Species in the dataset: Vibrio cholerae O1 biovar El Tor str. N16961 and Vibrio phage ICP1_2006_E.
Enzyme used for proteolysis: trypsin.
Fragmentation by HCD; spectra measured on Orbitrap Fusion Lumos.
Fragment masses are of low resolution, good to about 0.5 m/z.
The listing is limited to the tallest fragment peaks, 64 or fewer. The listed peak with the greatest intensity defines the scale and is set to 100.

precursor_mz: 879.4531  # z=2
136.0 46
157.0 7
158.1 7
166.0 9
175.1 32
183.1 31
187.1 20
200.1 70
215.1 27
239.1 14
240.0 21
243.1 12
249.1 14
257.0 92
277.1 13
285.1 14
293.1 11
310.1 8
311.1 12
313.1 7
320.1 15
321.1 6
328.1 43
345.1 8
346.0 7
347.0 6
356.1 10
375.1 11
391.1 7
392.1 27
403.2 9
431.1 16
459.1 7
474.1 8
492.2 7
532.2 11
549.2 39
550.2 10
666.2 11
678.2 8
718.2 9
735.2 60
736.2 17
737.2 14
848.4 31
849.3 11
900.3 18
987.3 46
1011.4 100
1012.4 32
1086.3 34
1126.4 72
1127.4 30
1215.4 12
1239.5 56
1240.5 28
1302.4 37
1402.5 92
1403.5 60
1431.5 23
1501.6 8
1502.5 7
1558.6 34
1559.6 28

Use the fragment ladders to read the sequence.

The precursor has m/z 879.4531 and charge 2+, which gives a neutral mass of 1756.892 Da.

y ions in order from the C-terminus, measured from water plus a proton (19.018):
y1 175.1: +156.1 = R
y3 345.1: +170.0 = maybe A + V, or G + L/I; order not shown
y4 492.2: +147.1 = F
y5 549.2: +57.0 = G
y6 678.2: +129.0 = E
y7 735.2: +57.0 = G
y8 848.4: +113.2 = L/I
y9 1011.4: +163.0 = Y
y10 1126.4: +115.0 = D
y11 1239.5: +113.1 = L/I
y12 1402.5: +163.0 = Y
y13 1501.6: +99.1 = V
y14 1558.6: +57.0 = G
MH+ minus the last y ion: 199.3 = maybe A + K/Q; order not shown

The b-ion series, read from the N-terminus, with a start of 1.007 (one proton):
b2 200.1: +199.1 = maybe A + K/Q; order not shown
b3 257.0: +56.9 = G
b4 356.1: +99.1 = V

So far the sequence reads <199.1>GVYLDYLGEGF<170.0>R, with masses in place of the unread parts. L = Leu or Ile.

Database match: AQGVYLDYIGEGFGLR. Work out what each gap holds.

- AQ: calculated 199.096, observed 199.1
- GL: calculated 170.106, observed 170.0
Calculated mass 1756.878 Da; observed 1756.892 Da.

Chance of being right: 0.99
Matched peaks:
mz,ion
136.0,Imm-Y
157.0,y1-18
175.1,y1
200.1,b2
239.1,b3-18
240.0,b3-17
257.0,b3
345.1,y3
356.1,b4
474.1,y4-18
492.2,y4
532.2,y5-17
549.2,y5
550.2,y5 13C
678.2,y6
718.2,y7-17
735.2,y7
736.2,y7 13C
848.4,y8
849.3,y8 13C
1011.4,y9
1012.4,y9 13C
1126.4,y10
1127.4,y10 13C
1239.5,y11
1240.5,y11 13C
1402.5,y12
1403.5,y12 13C
1501.6,y13
1502.5,y13 13C
1558.6,y14
1559.6,y14 13C